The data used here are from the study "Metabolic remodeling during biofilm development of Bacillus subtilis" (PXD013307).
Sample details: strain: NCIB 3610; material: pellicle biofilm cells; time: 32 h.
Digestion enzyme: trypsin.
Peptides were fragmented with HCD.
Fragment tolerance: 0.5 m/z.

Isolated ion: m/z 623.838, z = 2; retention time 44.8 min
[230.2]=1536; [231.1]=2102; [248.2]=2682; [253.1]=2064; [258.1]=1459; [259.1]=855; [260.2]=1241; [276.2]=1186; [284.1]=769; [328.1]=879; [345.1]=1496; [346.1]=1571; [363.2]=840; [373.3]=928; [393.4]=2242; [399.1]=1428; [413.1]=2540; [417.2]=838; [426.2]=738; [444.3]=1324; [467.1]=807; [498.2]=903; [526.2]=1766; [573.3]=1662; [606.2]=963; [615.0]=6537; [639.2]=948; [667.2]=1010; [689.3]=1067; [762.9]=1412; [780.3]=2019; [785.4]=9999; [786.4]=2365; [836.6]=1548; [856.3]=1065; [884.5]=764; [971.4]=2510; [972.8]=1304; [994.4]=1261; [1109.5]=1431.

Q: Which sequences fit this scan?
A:
1. QFSVPDAEILK (99%)

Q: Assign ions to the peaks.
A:
m/z 260.2: y2 +LK
m/z 373.3: y3 +I
m/z 573.3: y5 +AE
m/z 785.4: y7 +PD
m/z 393.4: y7²⁺
m/z 884.5: y8 +V
m/z 971.4: y9 +S
m/z 276.2: b2 +QF
m/z 363.2: b3 +S
m/z 258.1: b2-H2O
m/z 345.1: b3-H2O
m/z 346.1: b3-NH3
m/z 444.3: b4-H2O
m/z 856.3: b8-H2O
m/z 248.2: a2
m/z 615.0: precursor-H2O²⁺
m/z 786.4: y7 M+1

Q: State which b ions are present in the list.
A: b2 and b3.

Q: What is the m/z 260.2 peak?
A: m/z 260.2, ion y2, the last 2 residues (LK), charge 1+.

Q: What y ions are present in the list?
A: y2, y3, y5, y7, y8 and y9.

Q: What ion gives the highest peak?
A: The annotation at m/z 785.4 is y7, which stands for the last 7 residues (PDAEILK), charge 1+.